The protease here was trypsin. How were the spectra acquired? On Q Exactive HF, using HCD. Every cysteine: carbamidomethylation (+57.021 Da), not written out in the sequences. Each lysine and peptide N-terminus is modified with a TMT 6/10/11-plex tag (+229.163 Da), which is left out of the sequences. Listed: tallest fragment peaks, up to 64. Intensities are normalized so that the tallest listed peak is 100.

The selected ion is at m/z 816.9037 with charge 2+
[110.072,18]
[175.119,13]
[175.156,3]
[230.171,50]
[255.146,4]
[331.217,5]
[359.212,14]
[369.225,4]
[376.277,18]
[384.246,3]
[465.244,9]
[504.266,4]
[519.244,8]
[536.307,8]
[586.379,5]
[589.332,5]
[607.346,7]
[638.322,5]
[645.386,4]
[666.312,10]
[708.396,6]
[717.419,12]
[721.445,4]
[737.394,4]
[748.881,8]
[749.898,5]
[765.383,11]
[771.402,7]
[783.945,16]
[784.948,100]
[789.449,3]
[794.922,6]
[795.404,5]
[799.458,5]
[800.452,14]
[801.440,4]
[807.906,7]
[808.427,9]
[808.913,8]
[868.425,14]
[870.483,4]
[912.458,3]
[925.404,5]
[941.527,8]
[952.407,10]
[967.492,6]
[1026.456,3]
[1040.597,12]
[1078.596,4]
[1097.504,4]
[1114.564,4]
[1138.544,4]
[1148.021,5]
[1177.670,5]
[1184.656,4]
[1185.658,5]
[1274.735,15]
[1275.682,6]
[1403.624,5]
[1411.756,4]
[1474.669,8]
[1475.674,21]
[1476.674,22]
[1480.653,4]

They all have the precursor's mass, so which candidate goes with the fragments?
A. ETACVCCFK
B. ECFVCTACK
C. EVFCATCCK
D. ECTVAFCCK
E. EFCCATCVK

Option B.

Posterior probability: 99%
Peak annotations:
ion	m/z
intact tag	230.17
a1	331.22
b1	359.21
y1	376.28
b2	519.24
y2	536.31
y3-H2O	589.33
y3	607.35
a3	638.32
b3	666.31
y4	708.40
b4	765.38
p-H2O^2	807.91
y5	868.43
b5	925.40
y6	967.49
b6	1026.46
b7	1097.50
y7	1114.56